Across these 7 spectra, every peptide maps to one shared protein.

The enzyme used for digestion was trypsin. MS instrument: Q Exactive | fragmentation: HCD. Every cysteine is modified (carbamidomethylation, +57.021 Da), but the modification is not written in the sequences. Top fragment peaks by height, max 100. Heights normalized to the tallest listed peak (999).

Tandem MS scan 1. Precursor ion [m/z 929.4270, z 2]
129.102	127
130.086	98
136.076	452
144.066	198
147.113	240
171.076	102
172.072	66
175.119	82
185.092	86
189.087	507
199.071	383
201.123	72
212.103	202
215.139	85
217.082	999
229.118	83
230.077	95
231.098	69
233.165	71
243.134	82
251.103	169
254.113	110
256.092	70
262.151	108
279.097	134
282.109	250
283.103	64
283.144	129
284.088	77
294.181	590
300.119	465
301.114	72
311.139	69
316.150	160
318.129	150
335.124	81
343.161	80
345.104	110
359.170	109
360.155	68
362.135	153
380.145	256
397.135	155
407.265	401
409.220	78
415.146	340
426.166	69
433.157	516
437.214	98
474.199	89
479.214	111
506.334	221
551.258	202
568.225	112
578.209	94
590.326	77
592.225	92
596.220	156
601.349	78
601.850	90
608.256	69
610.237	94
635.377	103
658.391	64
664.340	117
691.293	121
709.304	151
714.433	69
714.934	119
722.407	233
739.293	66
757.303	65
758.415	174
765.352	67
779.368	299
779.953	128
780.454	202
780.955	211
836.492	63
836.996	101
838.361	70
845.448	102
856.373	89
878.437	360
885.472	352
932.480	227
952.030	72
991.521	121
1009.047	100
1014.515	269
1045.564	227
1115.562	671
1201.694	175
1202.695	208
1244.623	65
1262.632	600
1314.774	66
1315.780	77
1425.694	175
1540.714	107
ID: DTTDYFTEYSEVIFK (99%)
Fragment assignments: 147.11 -> y1, 294.18 -> y2, 407.27 -> y3, 506.33 -> y4, 635.38 -> y5, 722.41 -> y6, 885.47 -> y7, 1014.52 -> y8, 1115.56 -> y9, 1262.63 -> y10, 1425.69 -> y11, 1540.71 -> y12, 217.08 -> b2, 318.13 -> b3, 433.16 -> b4, 596.22 -> b5, 129.10 -> y1-H2O, 130.09 -> y1-NH3, 1244.62 -> y10-H2O, 199.07 -> b2-H2O, 300.12 -> b3-H2O, 415.15 -> b4-H2O, 578.21 -> b5-H2O, 189.09 -> a2, 568.23 -> a5, 201.12 -> EV-CO internal, 229.12 -> EV internal, 231.10 -> TE internal, 251.10 -> YS internal, 279.10 -> DY internal, 283.14 -> YF-CO internal, 311.14 -> YF internal, 316.15 -> SEV internal, 362.14 -> TDY-H2O internal, 380.15 -> TDY internal, 426.17 -> DYF internal, 479.21 -> YSEV internal, 136.08 -> Y immonium

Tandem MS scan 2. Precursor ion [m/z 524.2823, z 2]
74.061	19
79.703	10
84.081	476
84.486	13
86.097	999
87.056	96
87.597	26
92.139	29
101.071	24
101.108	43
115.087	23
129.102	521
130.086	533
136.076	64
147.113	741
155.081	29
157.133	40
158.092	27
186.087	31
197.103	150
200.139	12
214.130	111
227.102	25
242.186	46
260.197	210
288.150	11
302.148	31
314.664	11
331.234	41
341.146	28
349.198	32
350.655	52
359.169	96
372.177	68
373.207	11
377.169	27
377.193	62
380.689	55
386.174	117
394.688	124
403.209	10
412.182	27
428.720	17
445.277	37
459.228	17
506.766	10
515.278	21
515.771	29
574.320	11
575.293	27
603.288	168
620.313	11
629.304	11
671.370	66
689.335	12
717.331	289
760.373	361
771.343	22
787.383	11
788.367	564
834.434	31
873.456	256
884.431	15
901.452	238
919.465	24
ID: GRYPENALK (99%)
Fragment assignments: 147.11 -> y1, 260.20 -> y2, 331.23 -> y3, 445.28 -> y4, 574.32 -> y5, 671.37 -> y6, 834.43 -> y7, 214.13 -> b2, 377.19 -> b3, 603.29 -> b5, 302.15 -> b5^2, 717.33 -> b6, 359.17 -> b6^2, 788.37 -> b7, 394.69 -> b7^2, 901.45 -> b8, 129.10 -> y1-H2O, 130.09 -> y1-NH3, 242.19 -> y2-H2O, 197.10 -> b2-NH3, 350.66 -> b6-NH3^2, 771.34 -> b7-NH3, 386.17 -> b7-NH3^2, 884.43 -> b8-NH3, 349.20 -> a3, 575.29 -> a5, 689.34 -> a6, 760.37 -> a7, 873.46 -> a8, 515.28 -> p-H2O^2, 515.77 -> p-NH3^2, 158.09 -> NA-CO internal, 186.09 -> NA internal, 227.10 -> PE internal, 341.15 -> PEN internal, 412.18 -> PENA internal, 84.08 -> K-NH3 immonium, 86.10 -> L/I immonium, 87.06 -> N immonium, 101.11 -> K immonium, 136.08 -> Y immonium

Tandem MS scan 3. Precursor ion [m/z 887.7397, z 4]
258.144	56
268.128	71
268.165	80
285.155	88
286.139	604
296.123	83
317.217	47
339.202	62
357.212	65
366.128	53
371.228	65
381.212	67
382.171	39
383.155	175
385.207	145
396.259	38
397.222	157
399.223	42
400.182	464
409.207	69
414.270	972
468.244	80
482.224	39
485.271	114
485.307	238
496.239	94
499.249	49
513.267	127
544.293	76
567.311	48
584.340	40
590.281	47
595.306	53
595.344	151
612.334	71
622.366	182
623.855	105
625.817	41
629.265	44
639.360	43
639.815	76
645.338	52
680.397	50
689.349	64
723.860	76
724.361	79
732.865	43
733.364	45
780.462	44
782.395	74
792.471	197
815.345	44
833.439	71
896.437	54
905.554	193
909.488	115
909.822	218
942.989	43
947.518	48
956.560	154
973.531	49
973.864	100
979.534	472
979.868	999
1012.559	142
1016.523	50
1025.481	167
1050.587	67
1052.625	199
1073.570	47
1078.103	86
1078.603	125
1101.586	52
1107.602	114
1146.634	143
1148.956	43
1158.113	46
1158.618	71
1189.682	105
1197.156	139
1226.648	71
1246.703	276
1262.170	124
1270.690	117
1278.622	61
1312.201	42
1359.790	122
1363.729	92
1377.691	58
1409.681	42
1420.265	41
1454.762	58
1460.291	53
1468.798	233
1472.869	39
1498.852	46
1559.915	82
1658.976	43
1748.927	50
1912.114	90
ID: NLGDIVPIWFTHNEPGVVSLLGHFLGIHAPGIK (99%)
Fragment assignments: 317.22 -> y3, 414.27 -> y4, 485.31 -> y5, 622.37 -> y6, 792.47 -> y8, 905.55 -> y9, 1052.63 -> y10, 1189.68 -> y11, 595.34 -> y11^2, 1246.70 -> y12, 623.86 -> y12^2, 1359.79 -> y13, 680.40 -> y13^2, 1472.87 -> y14, 1559.92 -> y15, 780.46 -> y15^2, 1658.98 -> y16, 1912.11 -> y19, 956.56 -> y19^2, 1078.10 -> y21^2, 1146.63 -> y22^2, 1197.16 -> y23^2, 1270.69 -> y24^2, 1363.73 -> y25^2, 909.49 -> y25^3, 1420.27 -> y26^2, 1468.80 -> y27^2, 979.53 -> y27^3, 1012.56 -> y28^3, 1107.60 -> y31^3, 285.16 -> b3, 400.18 -> b4, 513.27 -> b5, 612.33 -> b6, 396.26 -> y4-H2O, 1262.17 -> y24-NH3^2, 1460.29 -> y27-NH3^2, 268.13 -> b3-NH3, 382.17 -> b4-H2O, 383.16 -> b4-NH3, 496.24 -> b5-NH3, 595.31 -> b6-NH3, 485.27 -> a5, 584.34 -> a6, 268.17 -> PGI internal, 286.14 -> LGD internal, 339.20 -> APGI internal, 371.23 -> SLLG internal, 385.21 -> GDIV internal, 397.22 -> PIW internal, 399.22 -> LGDI internal, 544.29 -> PIWF internal, 645.34 -> PIWFT internal, 782.40 -> PIWFTH internal, 909.82 -> y25^3+i, 979.87 -> y27^3+i, 1078.60 -> y21^2+i

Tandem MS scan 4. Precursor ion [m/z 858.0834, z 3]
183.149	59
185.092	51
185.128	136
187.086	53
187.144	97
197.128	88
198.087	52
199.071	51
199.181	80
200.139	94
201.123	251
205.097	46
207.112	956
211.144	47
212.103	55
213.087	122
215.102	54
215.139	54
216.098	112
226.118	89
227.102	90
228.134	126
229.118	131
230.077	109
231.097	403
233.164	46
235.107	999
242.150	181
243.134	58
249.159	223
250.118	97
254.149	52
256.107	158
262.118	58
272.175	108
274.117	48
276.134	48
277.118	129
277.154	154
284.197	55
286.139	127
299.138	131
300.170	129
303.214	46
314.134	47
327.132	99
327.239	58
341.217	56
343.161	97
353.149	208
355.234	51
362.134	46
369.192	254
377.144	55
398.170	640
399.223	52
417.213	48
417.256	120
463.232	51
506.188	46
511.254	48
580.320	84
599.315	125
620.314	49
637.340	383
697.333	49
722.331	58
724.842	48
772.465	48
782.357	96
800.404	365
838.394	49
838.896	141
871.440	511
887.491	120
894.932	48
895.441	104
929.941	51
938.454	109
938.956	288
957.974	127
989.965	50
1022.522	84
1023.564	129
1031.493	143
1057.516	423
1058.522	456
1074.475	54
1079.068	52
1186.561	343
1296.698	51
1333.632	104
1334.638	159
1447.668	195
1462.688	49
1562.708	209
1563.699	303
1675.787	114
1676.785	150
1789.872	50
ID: AYYLWSLLDNFEWAYGYNKR (99%)
Fragment assignments: 303.21 -> y2, 417.26 -> y3, 580.32 -> y4, 637.34 -> y5, 800.40 -> y6, 871.44 -> y7, 1057.52 -> y8, 1186.56 -> y9, 1333.63 -> y10, 1447.67 -> y11, 1562.71 -> y12, 1675.79 -> y13, 838.39 -> y13^2, 894.93 -> y14^2, 938.45 -> y15^2, 1031.49 -> y16^2, 235.11 -> b2, 398.17 -> b3, 511.25 -> b4, 697.33 -> b5, 620.31 -> y5-NH3, 929.94 -> y15-NH3^2, 207.11 -> a2, 201.12 -> SL internal, 229.12 -> LD internal, 230.08 -> DN internal, 249.16 -> YL-CO internal, 256.11 -> WS-H2O internal, 262.12 -> NF internal, 272.18 -> LW-CO internal, 274.12 -> WS internal, 277.12 -> FE internal, 277.15 -> YL internal, 299.14 -> YY-CO internal, 300.17 -> LW internal, 327.13 -> YY internal, 343.16 -> LDN internal, 377.14 -> DNF internal, 463.23 -> YLW internal, 506.19 -> DNFE internal, 1058.52 -> y8+i, 1334.64 -> y10+i, 1563.70 -> y12+i, 1676.79 -> y13+i

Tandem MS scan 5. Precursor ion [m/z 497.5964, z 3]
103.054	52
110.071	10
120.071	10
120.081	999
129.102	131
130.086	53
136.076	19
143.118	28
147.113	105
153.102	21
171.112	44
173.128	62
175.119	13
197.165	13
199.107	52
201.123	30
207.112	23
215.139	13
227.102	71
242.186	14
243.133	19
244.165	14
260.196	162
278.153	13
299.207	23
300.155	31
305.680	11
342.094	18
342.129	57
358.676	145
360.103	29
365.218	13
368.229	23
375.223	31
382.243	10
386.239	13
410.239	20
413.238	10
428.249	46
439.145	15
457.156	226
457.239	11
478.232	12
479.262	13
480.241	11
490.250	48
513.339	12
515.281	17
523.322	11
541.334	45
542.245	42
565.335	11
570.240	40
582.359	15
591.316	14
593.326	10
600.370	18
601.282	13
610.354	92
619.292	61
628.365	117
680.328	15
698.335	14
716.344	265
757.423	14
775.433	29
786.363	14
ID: KGIELSFPEDDLK (99%)
Fragment assignments: 147.11 -> y1, 260.20 -> y2, 375.22 -> y3, 490.25 -> y4, 619.29 -> y5, 716.34 -> y6, 358.68 -> y6^2, 299.21 -> b3, 428.25 -> b4, 541.33 -> b5, 628.37 -> b6, 775.43 -> b7, 129.10 -> y1-H2O, 130.09 -> y1-NH3, 242.19 -> y2-H2O, 601.28 -> y5-H2O, 698.34 -> y6-H2O, 410.24 -> b4-H2O, 523.32 -> b5-H2O, 610.35 -> b6-H2O, 305.68 -> b6-H2O^2, 757.42 -> b7-H2O, 513.34 -> a5, 600.37 -> a6, 143.12 -> GI-CO internal, 171.11 -> GI internal, 173.13 -> LS-CO internal, 199.11 -> PE-CO internal, 201.12 -> LS internal, 215.14 -> IE-CO internal, 227.10 -> PE internal, 243.13 -> IE internal, 300.16 -> GIE internal, 342.09 -> EDD-H2O internal, 342.13 -> PED internal, 360.10 -> EDD internal, 413.24 -> GIEL internal, 457.16 -> PEDD internal, 570.24 -> PEDDL internal, 120.08 -> F immonium

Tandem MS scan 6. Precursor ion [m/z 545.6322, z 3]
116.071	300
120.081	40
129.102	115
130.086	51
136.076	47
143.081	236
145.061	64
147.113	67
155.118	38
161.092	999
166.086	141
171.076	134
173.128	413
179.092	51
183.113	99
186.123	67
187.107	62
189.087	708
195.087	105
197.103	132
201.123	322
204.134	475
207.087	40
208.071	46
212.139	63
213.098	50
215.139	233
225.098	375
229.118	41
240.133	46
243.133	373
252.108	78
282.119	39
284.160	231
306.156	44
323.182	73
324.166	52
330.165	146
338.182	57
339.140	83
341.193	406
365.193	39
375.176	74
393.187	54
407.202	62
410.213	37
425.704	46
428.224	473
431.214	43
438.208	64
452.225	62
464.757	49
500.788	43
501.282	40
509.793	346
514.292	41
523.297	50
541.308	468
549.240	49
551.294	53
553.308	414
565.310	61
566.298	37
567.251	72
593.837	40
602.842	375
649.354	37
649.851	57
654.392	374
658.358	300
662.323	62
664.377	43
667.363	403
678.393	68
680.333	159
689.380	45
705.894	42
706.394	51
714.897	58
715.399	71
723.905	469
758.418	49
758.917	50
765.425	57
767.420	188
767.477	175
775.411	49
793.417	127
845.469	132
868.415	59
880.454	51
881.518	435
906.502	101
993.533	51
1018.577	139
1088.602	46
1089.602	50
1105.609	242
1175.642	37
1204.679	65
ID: TSLEVSHNLLLSHGK (99%)
Fragment assignments: 147.11 -> y1, 204.13 -> y2, 341.19 -> y3, 428.22 -> y4, 541.31 -> y5, 654.39 -> y6, 767.48 -> y7, 881.52 -> y8, 1018.58 -> y9, 509.79 -> y9^2, 1105.61 -> y10, 553.31 -> y10^2, 1204.68 -> y11, 602.84 -> y11^2, 667.36 -> y12^2, 723.91 -> y13^2, 767.42 -> y14^2, 189.09 -> b2, 431.21 -> b4, 868.42 -> b8, 129.10 -> y1-H2O, 130.09 -> y1-NH3, 186.12 -> y2-H2O, 187.11 -> y2-NH3, 323.18 -> y3-H2O, 324.17 -> y3-NH3, 410.21 -> y4-H2O, 523.30 -> y5-H2O, 500.79 -> y9-H2O^2, 501.28 -> y9-NH3^2, 593.84 -> y11-H2O^2, 658.36 -> y12-H2O^2, 714.90 -> y13-H2O^2, 758.42 -> y14-H2O^2, 171.08 -> b2-H2O, 284.16 -> b3-H2O, 425.70 -> b8-H2O^2, 161.09 -> a2, 173.13 -> SL-CO internal, 183.11 -> SL-H2O internal, 195.09 -> HG internal, 197.10 -> SH-CO internal, 201.12 -> SL internal, 207.09 -> SH-H2O internal, 215.14 -> LE-CO internal, 225.10 -> SH internal, 229.12 -> EV internal, 243.13 -> LE internal, 252.11 -> HN internal, 282.12 -> SHG internal, 330.17 -> SLE internal, 338.18 -> LSH internal, 339.14 -> SHN internal, 365.19 -> HNL internal, 438.21 -> VSHN internal, 452.23 -> SHNL internal, 715.40 -> y13-H2O^2+i, 758.92 -> y14-H2O^2+i

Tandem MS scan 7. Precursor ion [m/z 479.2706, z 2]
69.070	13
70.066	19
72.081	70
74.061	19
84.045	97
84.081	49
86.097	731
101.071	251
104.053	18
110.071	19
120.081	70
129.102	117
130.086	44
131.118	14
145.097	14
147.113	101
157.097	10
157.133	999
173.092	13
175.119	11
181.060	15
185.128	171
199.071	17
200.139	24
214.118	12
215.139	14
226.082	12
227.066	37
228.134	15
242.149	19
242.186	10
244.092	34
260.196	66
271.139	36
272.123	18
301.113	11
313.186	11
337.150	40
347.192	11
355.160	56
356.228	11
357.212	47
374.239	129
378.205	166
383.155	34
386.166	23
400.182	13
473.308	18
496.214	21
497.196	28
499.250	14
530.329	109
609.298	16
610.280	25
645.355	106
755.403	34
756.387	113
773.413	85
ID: AIQDGVNLK (99%)
Fragment assignments: 147.11 -> y1, 260.20 -> y2, 374.24 -> y3, 473.31 -> y4, 530.33 -> y5, 645.36 -> y6, 773.41 -> y7, 185.13 -> b2, 313.19 -> b3, 129.10 -> y1-H2O, 130.09 -> y1-NH3, 242.19 -> y2-H2O, 356.23 -> y3-H2O, 357.21 -> y3-NH3, 755.40 -> y7-H2O, 756.39 -> y7-NH3, 378.21 -> y7-H2O^2, 157.13 -> a2, 157.10 -> GV internal, 200.14 -> NL-CO internal, 214.12 -> VN internal, 228.13 -> NL internal, 242.15 -> IQ internal, 244.09 -> QD internal, 271.14 -> GVN internal, 272.12 -> DGV internal, 301.11 -> QDG internal, 386.17 -> DGVN internal, 400.18 -> QDGV internal, 72.08 -> V immonium, 84.05 -> Q-NH3 immonium, 84.08 -> K-NH3 immonium, 86.10 -> L/I immonium, 101.07 -> Q immonium

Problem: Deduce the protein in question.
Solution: Beta-glucosidase A (bglA, P26208, Acetivibrio thermocellus).

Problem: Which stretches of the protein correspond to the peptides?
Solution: DTTDYFTEYSEVIFK (138-152), NLGDIVPIWFTHNEPGVVSLLGHFLGIHAPGIK (153-185), TSLEVSHNLLLSHGK (189-203), GRYPENALK (257-265), KGIELSFPEDDLK (270-282), AIQDGVNLK (389-397), AYYLWSLLDNFEWAYGYNKR (398-417).

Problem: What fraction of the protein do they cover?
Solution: 114 of its 448 residues (25%).